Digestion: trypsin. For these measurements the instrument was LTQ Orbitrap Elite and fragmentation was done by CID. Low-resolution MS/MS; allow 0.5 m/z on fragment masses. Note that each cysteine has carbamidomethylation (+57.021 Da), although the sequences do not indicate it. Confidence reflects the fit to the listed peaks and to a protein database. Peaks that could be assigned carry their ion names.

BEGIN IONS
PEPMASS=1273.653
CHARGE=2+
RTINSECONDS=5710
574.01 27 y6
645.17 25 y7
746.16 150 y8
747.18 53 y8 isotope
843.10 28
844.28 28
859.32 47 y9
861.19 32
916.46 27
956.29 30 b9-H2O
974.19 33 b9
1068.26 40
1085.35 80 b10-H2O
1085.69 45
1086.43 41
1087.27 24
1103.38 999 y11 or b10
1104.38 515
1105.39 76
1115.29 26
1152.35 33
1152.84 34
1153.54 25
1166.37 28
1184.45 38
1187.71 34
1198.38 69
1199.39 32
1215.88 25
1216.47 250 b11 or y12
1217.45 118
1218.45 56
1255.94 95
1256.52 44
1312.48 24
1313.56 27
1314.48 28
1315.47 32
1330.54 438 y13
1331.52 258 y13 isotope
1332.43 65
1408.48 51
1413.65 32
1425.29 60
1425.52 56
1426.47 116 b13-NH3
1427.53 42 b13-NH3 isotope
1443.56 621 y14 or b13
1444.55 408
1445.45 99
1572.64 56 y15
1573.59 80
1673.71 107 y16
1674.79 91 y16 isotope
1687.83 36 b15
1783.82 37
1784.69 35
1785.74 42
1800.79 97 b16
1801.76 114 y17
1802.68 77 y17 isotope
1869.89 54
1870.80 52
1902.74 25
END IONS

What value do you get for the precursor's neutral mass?
First m/z − 1.00728, then × 2: 2545.291 Da.

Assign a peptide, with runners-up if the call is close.
1. IELSSSQQTEINLPFITADASGPK (near certain, 99%)

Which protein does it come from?
Chaperone protein DnaK (dnaK, O33528, Rhizobium leguminosarum), residues 266 to 289 (shared; other genes: 1).

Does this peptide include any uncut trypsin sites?
Missed cleavages: none.